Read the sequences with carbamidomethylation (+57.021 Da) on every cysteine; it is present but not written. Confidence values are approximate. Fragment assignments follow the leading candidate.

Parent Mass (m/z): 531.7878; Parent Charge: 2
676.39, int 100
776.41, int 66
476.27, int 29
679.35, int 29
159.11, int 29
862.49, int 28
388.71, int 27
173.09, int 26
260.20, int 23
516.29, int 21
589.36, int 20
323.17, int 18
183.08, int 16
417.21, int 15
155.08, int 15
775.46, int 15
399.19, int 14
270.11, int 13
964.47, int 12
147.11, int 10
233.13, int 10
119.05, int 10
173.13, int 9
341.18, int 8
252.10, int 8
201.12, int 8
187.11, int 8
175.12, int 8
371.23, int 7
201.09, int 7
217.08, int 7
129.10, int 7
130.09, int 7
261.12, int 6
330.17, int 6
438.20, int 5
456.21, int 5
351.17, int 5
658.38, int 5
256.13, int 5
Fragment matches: 147.11 = y1; 260.20 = y2; 476.27 = y4; 589.36 = y5; 676.39 = y6; 775.46 = y7; 862.49 = y8; 201.09 = b2; 129.10 = y1-H2O; 130.09 = y1-NH3; 371.23 = y3-H2O; 658.38 = y6-H2O; 183.08 = b2-H2O; 270.11 = b3-H2O; 456.21 = b5-H2O; 173.09 = a2; 159.11 = int SV-CO; 173.13 = int SL-CO; 187.11 = int SV; 201.12 = int SL; 217.08 = int SE; 330.17 = int LSE
Peptide candidates:
1. EASVSLSEIK (99%)
PTMs: none
Elemental formula: C45H79N11O18
Monoisotopic mass: 1061.5605 Da
Precursor mass error: +0.6 ppm
Matched intensity: 57%
Bond coverage: 7 of 9
Protein match: Indole-3-glycerol phosphate synthase (trpC, P9WFX7)
Position in protein: 22-31
Taxon: Mycobacterium tuberculosis
Neutral mass: 1061.561 Da
Order taken from the database: E1-A2, S7-E8
Probable co-eluting peptide: VGMPYVNQR [z=2] - 175.12 = y1; 516.29 = y4; 679.35 = y5; 776.41 = y6; 964.47 = y8

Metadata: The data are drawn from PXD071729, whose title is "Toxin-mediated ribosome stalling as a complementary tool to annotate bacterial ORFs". Sample species: Mycobacterium tuberculosis H37Rv. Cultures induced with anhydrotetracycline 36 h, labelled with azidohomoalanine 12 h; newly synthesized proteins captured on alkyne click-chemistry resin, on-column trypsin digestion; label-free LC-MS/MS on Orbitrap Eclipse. Proteins were subjected to digestion with trypsin. Acquired on Orbitrap Eclipse.